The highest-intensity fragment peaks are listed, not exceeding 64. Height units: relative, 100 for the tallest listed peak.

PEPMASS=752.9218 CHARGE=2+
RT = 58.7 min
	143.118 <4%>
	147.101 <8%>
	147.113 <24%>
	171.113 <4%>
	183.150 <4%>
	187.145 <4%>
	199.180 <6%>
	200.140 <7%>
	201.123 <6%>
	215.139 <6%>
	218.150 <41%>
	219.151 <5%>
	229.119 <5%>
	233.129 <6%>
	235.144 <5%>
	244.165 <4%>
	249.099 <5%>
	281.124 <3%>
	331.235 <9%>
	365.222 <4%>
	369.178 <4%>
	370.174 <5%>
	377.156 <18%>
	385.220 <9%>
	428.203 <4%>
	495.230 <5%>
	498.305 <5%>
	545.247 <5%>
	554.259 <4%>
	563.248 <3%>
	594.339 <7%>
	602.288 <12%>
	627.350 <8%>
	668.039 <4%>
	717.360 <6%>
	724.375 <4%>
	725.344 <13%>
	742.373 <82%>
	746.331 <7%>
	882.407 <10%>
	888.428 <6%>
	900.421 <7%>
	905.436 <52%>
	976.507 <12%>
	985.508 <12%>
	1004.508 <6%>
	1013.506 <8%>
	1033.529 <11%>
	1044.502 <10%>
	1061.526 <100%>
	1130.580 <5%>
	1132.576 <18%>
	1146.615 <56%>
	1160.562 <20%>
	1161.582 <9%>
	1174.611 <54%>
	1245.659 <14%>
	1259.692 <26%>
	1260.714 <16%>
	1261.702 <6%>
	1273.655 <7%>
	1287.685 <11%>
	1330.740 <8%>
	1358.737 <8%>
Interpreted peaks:
y1: 147.113
y2: 218.150
y3: 331.235
b3: 385.220
b4: 498.305
b5: 627.350
b6: 742.373
b7: 905.436
b8: 1004.508
b9: 1061.526
b10: 1174.611
b11: 1287.685
b12: 1358.737
y2-H2O: 200.140
y2-NH3: 201.123
y12-H2O: 1330.740
b6-NH3: 725.344
b9-NH3: 1044.502
a8: 976.507
a9: 1033.529
a10: 1146.615
int(GL-CO): 143.118
int(GL): 171.113
int(VE): 229.119
y2+i: 219.151
Assignment: RVELEDYVGLIAK
Confidence in the match: confident
Modifications: none | Molecular formula: C68H113N17O21 | Theoretical neutral mass: 1503.8297 Da | Error: -0.4 ppm | Protein: Fimbrin (MMYC01_207740, A0A175VW66) | Position in protein: 70-82 | Organism: Madurella mycetomatis | Observed mass: 1503.829 Da

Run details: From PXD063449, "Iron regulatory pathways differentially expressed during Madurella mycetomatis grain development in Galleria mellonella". Sample: Madurella mycetomatis. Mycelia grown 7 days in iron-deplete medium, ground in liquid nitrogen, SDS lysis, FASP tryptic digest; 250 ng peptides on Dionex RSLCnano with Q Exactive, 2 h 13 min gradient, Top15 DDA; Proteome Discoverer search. Recorded for this sample: strain: MM55; material: mycelia; treatment: iron limitation; time: 7 days; medium: iron-deplete yeast nitrogen base with glucose and glutamine, pH 6.5; extract: SDS lysate, FASP tryptic digest. Proteolysis was carried out with trypsin. The mass spectrometer used was Q Exactive, with HCD as the fragmentation method.